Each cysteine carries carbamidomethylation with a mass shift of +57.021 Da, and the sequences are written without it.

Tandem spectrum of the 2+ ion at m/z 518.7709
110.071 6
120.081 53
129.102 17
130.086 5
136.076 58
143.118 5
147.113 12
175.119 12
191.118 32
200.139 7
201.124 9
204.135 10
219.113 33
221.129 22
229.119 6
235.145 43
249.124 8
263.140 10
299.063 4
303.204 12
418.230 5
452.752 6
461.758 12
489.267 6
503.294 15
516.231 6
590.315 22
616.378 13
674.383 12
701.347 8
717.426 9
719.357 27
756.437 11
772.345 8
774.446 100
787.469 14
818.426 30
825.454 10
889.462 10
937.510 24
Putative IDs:
- FAVETADVGK	confident, 99%
Molecular formula: C46H73N11O16 | Error: +3.4 ppm | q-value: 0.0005 | Precursor neutral mass: 1035.527 Da | Order taken from the database: none
Peak annotations:
mz,ion
120.081,immonium F
219.113,b2
191.118,a2
818.426,y8
719.357,y7
590.315,y6
129.102,y1-H2O
303.204,y3
147.113,y1
889.462,y9
204.135,y2
701.347,y7-H2O
489.267,y5
418.230,y4
130.086,y1-NH3

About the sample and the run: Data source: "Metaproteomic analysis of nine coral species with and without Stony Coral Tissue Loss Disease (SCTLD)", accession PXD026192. Digest: trypsin. Measured on Orbitrap Fusion Lumos.